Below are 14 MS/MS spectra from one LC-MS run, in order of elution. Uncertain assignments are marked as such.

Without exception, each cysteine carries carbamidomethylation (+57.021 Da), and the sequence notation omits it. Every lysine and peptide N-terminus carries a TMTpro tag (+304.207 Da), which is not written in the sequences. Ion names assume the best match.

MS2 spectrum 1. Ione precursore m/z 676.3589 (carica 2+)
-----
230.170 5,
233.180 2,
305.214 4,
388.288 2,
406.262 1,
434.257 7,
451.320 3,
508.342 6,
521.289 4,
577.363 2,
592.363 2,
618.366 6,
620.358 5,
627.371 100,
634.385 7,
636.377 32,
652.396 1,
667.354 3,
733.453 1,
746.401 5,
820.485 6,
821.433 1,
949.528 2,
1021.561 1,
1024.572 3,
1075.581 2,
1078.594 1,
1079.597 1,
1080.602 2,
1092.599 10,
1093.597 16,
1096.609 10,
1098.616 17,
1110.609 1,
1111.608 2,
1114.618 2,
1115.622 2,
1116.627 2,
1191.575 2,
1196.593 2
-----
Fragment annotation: 305.214 (whole tag); 406.262 (a1); 434.257 (b1); 451.320 (y1); 508.342 (y2); 521.289 (b2); 577.363 (y3-98); 592.363 (a3); 620.358 (b3); 627.371 (prec-98^2+); 634.385 (y4-98); 667.354 (prec-18^2+); 733.453 (y5-98); 746.401 (b5-98); 820.485 (y6-98)
First choice: ESVGS(ph)GK
How sure: confident, 99%
Modifications: phosphorylation on S5
Formula: C42[13C]14H97N10[15N]4O21P
Residues whose order the peaks leave open: G4-S5

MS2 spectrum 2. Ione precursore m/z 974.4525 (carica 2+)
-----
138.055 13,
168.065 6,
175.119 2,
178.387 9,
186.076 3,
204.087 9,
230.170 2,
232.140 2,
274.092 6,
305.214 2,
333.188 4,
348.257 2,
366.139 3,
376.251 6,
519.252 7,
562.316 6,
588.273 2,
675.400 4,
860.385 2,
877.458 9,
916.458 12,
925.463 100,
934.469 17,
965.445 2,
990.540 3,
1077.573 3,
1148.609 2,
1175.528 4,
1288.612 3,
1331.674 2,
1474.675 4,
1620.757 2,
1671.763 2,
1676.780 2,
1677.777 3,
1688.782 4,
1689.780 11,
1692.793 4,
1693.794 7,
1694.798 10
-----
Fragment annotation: 175.119 (y1); 232.140 (y2); 305.214 (whole tag); 333.188 (y3); 348.257 (a1); 376.251 (b1); 519.252 (y5); 562.316 (b3); 588.273 (y6-98); 675.400 (b4); 860.385 (y9-98); 877.458 (b6); 925.463 (prec-98^2+); 965.445 (prec-18^2+); 990.540 (b7); 1077.573 (b8); 1148.609 (b9); 1175.528 (y12-98); 1288.612 (y13-98); 1331.674 (b11-98); 1474.675 (y15-98)
First choice: AGEISDLSANS(ph)GETGR
How sure: confident, 99%
Modifications: phosphorylation on S11
Formula: C69[13C]7H128N21[15N]2O34P
Protein's organism: Mus musculus
Residues whose order the peaks leave open: G2-E3, S5-D6, N10-S11, G12-E13

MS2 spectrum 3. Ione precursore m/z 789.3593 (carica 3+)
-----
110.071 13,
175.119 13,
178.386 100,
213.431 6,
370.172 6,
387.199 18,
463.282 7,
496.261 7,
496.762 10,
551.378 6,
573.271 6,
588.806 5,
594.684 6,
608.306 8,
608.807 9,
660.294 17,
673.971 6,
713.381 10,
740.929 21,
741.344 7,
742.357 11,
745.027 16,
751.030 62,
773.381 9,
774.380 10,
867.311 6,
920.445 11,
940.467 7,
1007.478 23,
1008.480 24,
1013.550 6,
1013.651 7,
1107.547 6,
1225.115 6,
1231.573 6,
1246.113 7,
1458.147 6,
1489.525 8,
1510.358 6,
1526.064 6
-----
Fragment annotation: 110.071 (immonium H); 175.119 (y1); 370.172 (y3-17); 387.199 (y3); 463.282 (b2); 660.294 (y6); 713.381 (b4); 773.381 (y7); 920.445 (y8); 940.467 (b7-98); 1007.478 (y9); 1008.480 (y9 isotope); 1231.573 (y11)
First choice: ASYSGTS(ph)PSHSFISGEPDR
How sure: leaning, 70%
Other contenders: ASYSGT(ph)SPSHSFISGEPDR - doubtful, 20%
Protein's organism: Mus musculus

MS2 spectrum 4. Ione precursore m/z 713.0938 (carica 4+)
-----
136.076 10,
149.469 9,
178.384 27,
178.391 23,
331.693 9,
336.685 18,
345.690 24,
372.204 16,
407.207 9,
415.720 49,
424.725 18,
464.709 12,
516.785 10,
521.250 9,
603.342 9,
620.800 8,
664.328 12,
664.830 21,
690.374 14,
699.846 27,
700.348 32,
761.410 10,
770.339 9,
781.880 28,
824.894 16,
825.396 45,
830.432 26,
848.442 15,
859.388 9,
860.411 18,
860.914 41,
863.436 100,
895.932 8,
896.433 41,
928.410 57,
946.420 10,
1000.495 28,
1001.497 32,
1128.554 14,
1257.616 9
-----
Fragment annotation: 136.076 (immonium Y); 407.207 (y3-18); 521.250 (y14^3+); 603.342 (b3-98); 664.328 (y12^2+); 690.374 (b4-98); 699.846 (y13^2+); 700.348 (y13^2+ isotope); 761.410 (b5-98); 770.339 (b4-18); 824.894 (y15^2+); 848.442 (b6-98); 859.388 (b5); 860.411 (y16^2+); 863.436 (y8); 895.932 (y17^2+); 928.410 (b6-18); 946.420 (b6); 1000.495 (y9); 1001.497 (y9 isotope); 1128.554 (y10)
First choice: TQS(ph)SASLAASYAAQQHPQAAASYR
How sure: tentative, 50%
Other contenders: T(ph)QSSASLAASYAAQQHPQAAASYR - doubtful, 35%; TQSS(ph)ASLAASYAAQQHPQAAASYR - doubtful, 15%
Protein's organism: Mus musculus

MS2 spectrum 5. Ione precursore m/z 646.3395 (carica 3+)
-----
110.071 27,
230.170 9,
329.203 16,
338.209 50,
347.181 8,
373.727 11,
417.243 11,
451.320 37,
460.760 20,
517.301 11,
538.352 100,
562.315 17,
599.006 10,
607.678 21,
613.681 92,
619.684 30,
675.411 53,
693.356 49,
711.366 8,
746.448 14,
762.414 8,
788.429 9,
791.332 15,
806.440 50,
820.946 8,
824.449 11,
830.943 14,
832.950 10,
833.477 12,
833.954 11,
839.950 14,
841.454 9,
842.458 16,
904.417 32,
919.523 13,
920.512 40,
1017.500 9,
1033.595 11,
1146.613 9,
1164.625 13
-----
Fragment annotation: 110.071 (immonium H); 329.203 (y3-18^2+); 338.209 (y3^2+); 373.727 (y4^2+); 417.243 (y5^2+); 451.320 (y1); 460.760 (y6^2+); 517.301 (y7^2+); 538.352 (y2); 562.315 (b3-98); 613.681 (prec-98^3+); 675.411 (y3); 693.356 (b4-98); 746.448 (y4); 791.332 (b4); 806.440 (b5-98); 833.477 (y5); 904.417 (b5); 919.523 (b6-98); 920.512 (y6); 1017.500 (b6); 1033.595 (y7); 1164.625 (b9-98)
First choice: S(ph)TSMLISSAHSK
How sure: tentative, 60%
Other contenders: STS(ph)MLISSAHSK - doubtful, 25%; ST(ph)SMLISSAHSK - doubtful, 15%
Protein's organism: Mus musculus

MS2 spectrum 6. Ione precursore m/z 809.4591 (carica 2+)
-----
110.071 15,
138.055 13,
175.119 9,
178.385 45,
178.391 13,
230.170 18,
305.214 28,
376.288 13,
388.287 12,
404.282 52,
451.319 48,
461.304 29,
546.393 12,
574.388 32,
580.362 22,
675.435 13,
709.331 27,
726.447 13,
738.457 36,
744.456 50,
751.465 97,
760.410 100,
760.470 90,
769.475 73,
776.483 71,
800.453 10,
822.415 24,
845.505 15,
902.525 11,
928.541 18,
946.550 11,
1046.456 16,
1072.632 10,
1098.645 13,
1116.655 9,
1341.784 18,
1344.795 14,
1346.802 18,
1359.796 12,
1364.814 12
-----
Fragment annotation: 305.214 (whole tag); 376.288 (a1); 404.282 (b1); 451.319 (y1); 461.304 (b2); 546.393 (a3); 574.388 (b3); 580.362 (y2); 675.435 (b4); 744.456 (b5-98); 760.470 (prec-98^2+); 776.483 (y4); 800.453 (prec-18^2+); 845.505 (y5-98); 946.550 (y6-98); 1116.655 (y8-98)
First choice: VGITS(ph)PVEK
How sure: confident, 99%
Modifications: phosphorylation on S5
Formula: C57[13C]14H123N12[15N]4O23P
Protein's organism: Mus musculus
Residues whose order the peaks leave open: P6-V7

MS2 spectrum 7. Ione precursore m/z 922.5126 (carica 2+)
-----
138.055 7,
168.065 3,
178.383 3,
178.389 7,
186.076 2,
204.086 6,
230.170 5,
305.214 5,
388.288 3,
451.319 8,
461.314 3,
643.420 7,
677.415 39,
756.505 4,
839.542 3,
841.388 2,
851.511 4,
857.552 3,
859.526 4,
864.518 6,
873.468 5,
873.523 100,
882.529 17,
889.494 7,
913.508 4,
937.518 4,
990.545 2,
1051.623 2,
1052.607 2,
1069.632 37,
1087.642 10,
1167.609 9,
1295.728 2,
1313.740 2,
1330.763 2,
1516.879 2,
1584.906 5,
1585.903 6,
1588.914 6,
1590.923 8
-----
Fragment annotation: 305.214 (whole tag); 451.319 (y1); 461.314 (b1); 643.420 (b3-98); 677.415 (y3); 756.505 (b4-98); 857.552 (b5-98); 873.523 (prec-98^2+); 889.494 (y5); 913.508 (prec-18^2+); 937.518 (b5-18); 990.545 (y6); 1069.632 (b7-98); 1167.609 (b7); 1295.728 (b9-98)
First choice: RLS(ph)LTPDPEK
How sure: confident, 98%
Modifications: phosphorylation on S3
Formula: C66[13C]14H137N16[15N]4O26P
Protein's organism: Mus musculus
Residues whose order the peaks leave open: L2-L4, P6-D7, P8-E9

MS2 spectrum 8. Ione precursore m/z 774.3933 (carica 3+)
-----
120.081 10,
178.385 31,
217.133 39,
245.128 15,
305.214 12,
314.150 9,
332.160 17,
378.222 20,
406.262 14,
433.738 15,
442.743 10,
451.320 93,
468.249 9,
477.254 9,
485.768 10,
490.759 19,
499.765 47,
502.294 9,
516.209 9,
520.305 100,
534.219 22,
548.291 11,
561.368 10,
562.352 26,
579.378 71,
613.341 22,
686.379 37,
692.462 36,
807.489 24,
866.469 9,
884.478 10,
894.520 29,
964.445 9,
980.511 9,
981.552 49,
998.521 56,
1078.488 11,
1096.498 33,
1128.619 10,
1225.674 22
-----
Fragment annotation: 120.081 (immonium F); 217.133 (int. PF-28); 245.128 (int. PF); 305.214 (whole tag); 314.150 (int. PFS-18); 332.160 (int. PFS); 406.262 (b1); 451.320 (y1); 502.294 (b2-18); 520.305 (b2); 534.219 (int. PFSSD); 561.368 (y2-18); 562.352 (y2-17); 579.378 (y2); 613.341 (y8^2+); 686.379 (b4-98); 692.462 (y3); 807.489 (y4); 884.478 (b6-98); 894.520 (y5); 964.445 (b6-18); 981.552 (y6); 998.521 (b7-98); 1078.488 (b7-18); 1096.498 (b7); 1128.619 (y7); 1225.674 (y8)
First choice: TNPS(ph)PTNPFSSDLQK
How sure: confident, 99%
Modifications: phosphorylation on S4
Formula: C86[13C]14H160N21[15N]4O35P
Protein's organism: Mus musculus
Residues whose order the peaks leave open: P3-N7

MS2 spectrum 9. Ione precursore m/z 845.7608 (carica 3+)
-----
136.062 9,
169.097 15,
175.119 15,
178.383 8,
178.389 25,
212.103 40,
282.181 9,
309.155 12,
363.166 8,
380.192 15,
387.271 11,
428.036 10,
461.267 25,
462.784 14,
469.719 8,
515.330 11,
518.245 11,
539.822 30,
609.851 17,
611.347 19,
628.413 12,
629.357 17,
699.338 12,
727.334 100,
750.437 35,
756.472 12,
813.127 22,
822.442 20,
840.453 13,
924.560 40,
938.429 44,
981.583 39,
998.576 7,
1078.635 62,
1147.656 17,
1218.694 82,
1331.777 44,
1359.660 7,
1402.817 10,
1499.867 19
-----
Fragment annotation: 169.097 (int. PA); 175.119 (y1); 212.103 (int. PN); 282.181 (int. PAL); 309.155 (int. PNP); 380.192 (int. PAPN); 387.271 (y3); 461.267 (b2-98); 462.784 (y8^2+); 515.330 (y4); 539.822 (y10^2+); 609.851 (y12-98^2+); 628.413 (y5); 629.357 (b4-98); 699.338 (a4); 727.334 (b4); 750.437 (y15-98^2+); 756.472 (y6); 840.453 (b6-98); 924.560 (y8); 938.429 (b6); 981.583 (y9); 1078.635 (y10); 1147.656 (y11-98); 1218.694 (y12-98); 1331.777 (y13-98); 1359.660 (b11-98); 1402.817 (y14-98); 1499.867 (y15-98)
First choice: SS(ph)PAPNPALAS(ph)PGPAQLQLVR
How sure: leaning, 70%
Other contenders: S(ph)SPAPNPALAS(ph)PGPAQLQLVR - doubtful, 30%
Protein's organism: Mus musculus

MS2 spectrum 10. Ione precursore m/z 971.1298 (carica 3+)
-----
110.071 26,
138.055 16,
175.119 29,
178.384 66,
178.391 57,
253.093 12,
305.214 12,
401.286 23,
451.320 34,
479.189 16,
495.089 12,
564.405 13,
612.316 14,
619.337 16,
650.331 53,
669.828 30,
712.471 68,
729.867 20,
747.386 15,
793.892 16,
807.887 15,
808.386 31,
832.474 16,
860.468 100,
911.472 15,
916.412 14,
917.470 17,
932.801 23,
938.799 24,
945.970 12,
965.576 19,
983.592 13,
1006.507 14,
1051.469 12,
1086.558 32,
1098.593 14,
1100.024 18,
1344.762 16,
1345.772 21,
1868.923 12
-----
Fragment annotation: 110.071 (immonium H); 175.119 (y1); 253.093 (int. HD); 305.214 (whole tag); 401.286 (y3); 479.189 (int. PEHD); 612.316 (b8^2+); 650.331 (b3); 669.828 (b9^2+); 712.471 (y6); 747.386 (b4); 807.887 (b11^2+); 832.474 (a5); 860.468 (b5); 965.576 (y9-18); 983.592 (y9); 1051.469 (b16-98^2+); 1086.558 (b7)
First choice: SEEPLPEHDFEM(ox)S(ph)PSSPTLLLR
How sure: leaning, 65%
Other contenders: SEEPLPEHDFEM(ox)SPSS(ph)PTLLLR - doubtful, 30%; SEEPLPEHDFEM(ox)SPS(ph)SPTLLLR - doubtful, 5%
Protein's organism: Mus musculus

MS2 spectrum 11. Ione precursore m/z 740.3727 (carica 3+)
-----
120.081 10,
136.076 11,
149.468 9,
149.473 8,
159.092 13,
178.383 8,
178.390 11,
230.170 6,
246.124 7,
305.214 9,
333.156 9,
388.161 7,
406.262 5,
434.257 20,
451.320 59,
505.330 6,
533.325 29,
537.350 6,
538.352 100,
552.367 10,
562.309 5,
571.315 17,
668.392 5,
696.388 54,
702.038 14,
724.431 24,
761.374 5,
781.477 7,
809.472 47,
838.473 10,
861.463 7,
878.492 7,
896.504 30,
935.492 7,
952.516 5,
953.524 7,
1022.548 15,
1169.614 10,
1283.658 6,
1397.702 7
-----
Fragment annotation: 120.081 (immonium F); 136.076 (immonium Y); 159.092 (immonium W); 305.214 (whole tag); 388.161 (int. NWS); 406.262 (a1); 434.257 (b1); 451.320 (y1); 505.330 (a2); 533.325 (b2); 538.352 (y2); 668.392 (a3); 696.388 (b3); 724.431 (y3); 781.477 (a4); 809.472 (b4); 838.473 (y4); 878.492 (b5-18); 896.504 (b5); 952.516 (y5); 953.524 (b6); 1022.548 (b7-98); 1169.614 (b8-98); 1283.658 (b9-98); 1397.702 (b10-98)
First choice: EVYLSGS(ph)FNNWSK
How sure: confident, 98%
Modifications: phosphorylation on S7
Formula: C86[13C]14H150N19[15N]4O31P
Protein's organism: Mus musculus
Residues whose order the peaks leave open: S7-F8

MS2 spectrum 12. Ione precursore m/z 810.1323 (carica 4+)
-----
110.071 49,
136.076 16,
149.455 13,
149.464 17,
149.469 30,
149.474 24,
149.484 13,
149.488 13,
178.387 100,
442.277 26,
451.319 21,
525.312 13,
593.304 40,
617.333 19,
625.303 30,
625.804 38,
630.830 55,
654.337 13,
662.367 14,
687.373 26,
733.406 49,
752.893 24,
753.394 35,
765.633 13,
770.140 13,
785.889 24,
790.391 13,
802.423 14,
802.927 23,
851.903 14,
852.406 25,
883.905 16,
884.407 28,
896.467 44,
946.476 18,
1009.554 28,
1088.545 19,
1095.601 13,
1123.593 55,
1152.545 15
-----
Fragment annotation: 110.071 (immonium H); 136.076 (immonium Y); 442.277 (y4); 525.312 (y5-64); 593.304 (y11-64^2+); 625.303 (y11^2+); 625.804 (y11^2+ isotope); 630.830 (b8^2+); 662.367 (b3); 687.373 (b9^2+); 733.406 (b4); 752.893 (b10^2+); 753.394 (b10^2+ isotope); 802.423 (b11^2+); 802.927 (b11^2+ isotope); 883.905 (y16-98^2+); 884.407 (y16-98^2+ isotope); 896.467 (b5); 1009.554 (b6); 1088.545 (y10-64); 1095.601 (a7); 1123.593 (b7); 1152.545 (y10)
First choice: EDLAYLNHIMVS(ph)MSPPEEHAM(ox)PIGR
How sure: confident, 98%
Modifications: phosphorylation on S12 and oxidation on M21
Formula: C131[13C]7H219N34[15N]2O45PS3
Protein's organism: Mus musculus
Residues whose order the peaks leave open: E1-L3, S12-S14, P16-M21, P22-R25

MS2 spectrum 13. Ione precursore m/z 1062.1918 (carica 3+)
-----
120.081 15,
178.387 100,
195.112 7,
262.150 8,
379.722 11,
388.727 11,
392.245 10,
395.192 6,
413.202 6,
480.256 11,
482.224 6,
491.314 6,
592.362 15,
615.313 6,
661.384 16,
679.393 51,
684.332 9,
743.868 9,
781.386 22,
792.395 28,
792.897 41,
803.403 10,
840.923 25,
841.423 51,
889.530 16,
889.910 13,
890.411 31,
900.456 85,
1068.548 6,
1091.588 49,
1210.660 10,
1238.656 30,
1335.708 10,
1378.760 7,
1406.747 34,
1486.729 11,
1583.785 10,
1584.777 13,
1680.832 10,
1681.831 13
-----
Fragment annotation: 120.081 (immonium F); 195.112 (int. PP); 262.150 (y2); 392.245 (b1); 395.192 (int. PPEA); 413.202 (int. PISD); 480.256 (y4); 491.314 (b2); 592.362 (b3); 615.313 (int. PPYSAV); 661.384 (b4-18); 679.393 (b4); 743.868 (y14-98^2+); 792.395 (y15-98^2+); 792.897 (y15-98^2+ isotope); 803.403 (y7); 840.923 (y16-98^2+); 841.423 (y16-98^2+ isotope); 889.530 (b6); 889.910 (y16^2+); 900.456 (y8); 1068.548 (y10-98); 1091.588 (b8); 1210.660 (a9); 1238.656 (b9); 1335.708 (b10); 1378.760 (a11); 1406.747 (b11); 1486.729 (y14-98); 1583.785 (y15-98); 1584.777 (y15-98 isotope); 1680.832 (y16-98); 1681.831 (y16-98 isotope)
First choice: SVTSPISDFPAPPPYSAVS(ph)PPPEAFSR
How sure: fairly confident, 95%
Modifications: phosphorylation on S19
Formula: C137[13C]7H216N31[15N]2O46P
Protein's organism: Mus musculus
Residues whose order the peaks leave open: P5-I6, S7-D8, P12-S19, P21-E23, A24-F25, S26-R27

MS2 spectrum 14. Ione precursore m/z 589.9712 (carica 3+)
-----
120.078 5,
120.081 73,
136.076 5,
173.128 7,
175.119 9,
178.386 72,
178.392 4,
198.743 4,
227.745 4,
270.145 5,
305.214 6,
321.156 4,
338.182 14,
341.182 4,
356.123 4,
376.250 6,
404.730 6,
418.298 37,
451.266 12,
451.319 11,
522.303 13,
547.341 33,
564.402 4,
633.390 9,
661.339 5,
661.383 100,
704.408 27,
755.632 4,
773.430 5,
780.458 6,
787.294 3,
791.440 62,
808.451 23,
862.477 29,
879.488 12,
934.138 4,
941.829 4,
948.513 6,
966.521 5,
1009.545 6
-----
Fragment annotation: 120.081 (immonium F); 136.076 (immonium Y); 175.119 (y1); 305.214 (whole tag); 321.156 (y2-17); 338.182 (y2); 418.298 (b1); 451.266 (y3); 522.303 (y4); 547.341 (b2); 633.390 (a3); 661.383 (b3); 704.408 (y6-98); 780.458 (a4); 808.451 (b4); 879.488 (b5); 948.513 (b6-18); 966.521 (b6); 1009.545 (y9-98)
First choice: LENFASLS(ph)ALYR
How sure: confident, 98%
Modifications: phosphorylation on S8
Formula: C71[13C]7H124N17[15N]2O25P
Protein's organism: Mus musculus
Residues whose order the peaks leave open: L7-S8

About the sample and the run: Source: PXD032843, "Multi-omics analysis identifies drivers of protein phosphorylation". This one is from Mus musculus. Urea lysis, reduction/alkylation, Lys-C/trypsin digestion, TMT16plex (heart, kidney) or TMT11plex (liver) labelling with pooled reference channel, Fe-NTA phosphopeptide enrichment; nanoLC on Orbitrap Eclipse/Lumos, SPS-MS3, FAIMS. Conditions of this sample: strain: Collaborative Cross strains (mixed in multiplex); material: kidney; treatment: fasted 6 hours; extract: Fe-NTA phosphopeptide enrichment; multiplexed samples: male and female mice of 58 Collaborative Cross strains plus pooled reference. The peptides come from proteins digested with trypsin. Ion dissociation was performed by HCD.